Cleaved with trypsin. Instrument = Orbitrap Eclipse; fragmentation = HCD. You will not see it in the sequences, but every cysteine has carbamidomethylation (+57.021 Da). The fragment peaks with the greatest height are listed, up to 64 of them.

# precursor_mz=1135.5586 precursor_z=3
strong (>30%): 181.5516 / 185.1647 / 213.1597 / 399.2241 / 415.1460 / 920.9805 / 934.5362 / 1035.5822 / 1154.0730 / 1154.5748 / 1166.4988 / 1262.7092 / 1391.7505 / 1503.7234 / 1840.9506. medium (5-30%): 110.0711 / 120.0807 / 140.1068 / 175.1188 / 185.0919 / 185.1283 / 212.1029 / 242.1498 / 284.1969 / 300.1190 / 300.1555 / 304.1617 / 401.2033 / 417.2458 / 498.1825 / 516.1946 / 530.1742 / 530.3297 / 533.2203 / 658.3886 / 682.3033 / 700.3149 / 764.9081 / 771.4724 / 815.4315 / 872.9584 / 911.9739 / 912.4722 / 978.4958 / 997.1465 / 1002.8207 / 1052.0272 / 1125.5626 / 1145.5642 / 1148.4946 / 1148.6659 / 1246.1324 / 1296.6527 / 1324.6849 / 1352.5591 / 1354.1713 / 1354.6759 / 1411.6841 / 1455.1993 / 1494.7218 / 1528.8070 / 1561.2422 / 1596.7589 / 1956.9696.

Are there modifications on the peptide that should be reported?
Yes - propionylation on K10.

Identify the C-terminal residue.
Arginine (R).

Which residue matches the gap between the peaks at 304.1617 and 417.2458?
The difference is 113.0841, which corresponds to leucine or isoleucine (L/I), residue mass 113.0841.

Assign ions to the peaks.
175.1188 [y1 +R], 304.1617 [y2 +E], 417.2458 [y3 +L], 530.3297 [y4 +L], 658.3886 [y5 +Q], 771.4724 [y6 +L], 934.5362 [y7 +Y], 1035.5822 [y8 +T], 1148.6659 [y9 +L], 1262.7092 [y10 +N], 1391.7505 [y11 +E], 1528.8070 [y12 +H], 764.9081 [y12^2], 815.4315 [y13^2 +T], 1840.9506 [y15 +PN], 920.9805 [y15^2], 978.4958 [y16^2 +D], 1052.0272 [y17^2 +F], 1125.5626 [y18^2 +F], 1154.0730 [y19^2 +G], 1246.1324 [y20^2 +K(prop)], 1296.6527 [y21^2 +T], 1354.1713 [y22^2 +D], 1411.6841 [y23^2 +D], 1455.1993 [y24^2 +S], 1503.7234 [y25^2 +P], 1561.2422 [y26^2 +D], 1596.7589 [y27^2 +A], 213.1597 [b2 +VL], 284.1969 [b3 +A], 399.2241 [b4 +D], 1494.7218 [b26^2], 911.9739 [y15-H2O^2], 912.4722 [y15-NH3^2], 1145.5642 [y19-NH3^2], 185.1647 [a2], 185.0919 [internal PS], 185.1283 [internal LA], 212.1029 [internal PN], 242.1498 [internal K(prop)G], 300.1190 [internal DPS], 300.1555 [internal LAD], 401.2033 [internal DTK(prop)], 415.1460 [internal DPSD], 516.1946 [internal PSDDT], 700.3149 [internal PSDDTK(prop)], 110.0711 [H immonium], 120.0807 [F immonium], 1154.5748 [y19^2 iso1], 1354.6759 [y22^2 iso1]

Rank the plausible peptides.
VLADPSDDTK(prop)GFFDPNTHENLTYLQLLER, very likely, 90%